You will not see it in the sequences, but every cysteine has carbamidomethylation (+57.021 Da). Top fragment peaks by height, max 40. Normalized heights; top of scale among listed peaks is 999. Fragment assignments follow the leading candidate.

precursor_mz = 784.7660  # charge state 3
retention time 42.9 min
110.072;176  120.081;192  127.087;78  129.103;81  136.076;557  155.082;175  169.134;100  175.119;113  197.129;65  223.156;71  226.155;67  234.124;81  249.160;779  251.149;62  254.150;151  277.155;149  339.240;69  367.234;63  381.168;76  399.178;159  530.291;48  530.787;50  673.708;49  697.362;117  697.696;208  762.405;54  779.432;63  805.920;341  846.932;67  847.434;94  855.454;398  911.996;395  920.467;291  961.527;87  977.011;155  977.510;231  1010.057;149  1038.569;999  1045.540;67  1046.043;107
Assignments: 175.119 (y_1 +R); 762.405 (y_12++); 805.920 (y_13++ +S); 855.454 (y_14++ +V); 911.996 (y_15++ +L); 961.527 (y_16++ +V); 1010.057 (y_17++ +P); 673.708 (y_17+++); 1038.569 (y_18++ +G); 277.155 (b_2 +YI); 249.160 (a_2); 127.087 (GP-CO internal); 155.082 (GP internal); 169.134 (PV-CO internal); 197.129 (PV internal); 254.150 (GPV internal); 367.234 (IGPV internal); 136.076 (Y immonium)
Peptide call: YIGPVLVSVNPYRDLQIYSR - 0.90
Mods: none | Molecular formula: C109H170N28O30 | Calculated mass: 2351.2638 Da | Error: +5.3 ppm | Protein: Unconventional myosin-Ic (MYO1C, O00159) | Location: 79-98 | Taxon: Homo sapiens

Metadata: Organism of origin: Homo sapiens. Fragmentation method: HCD.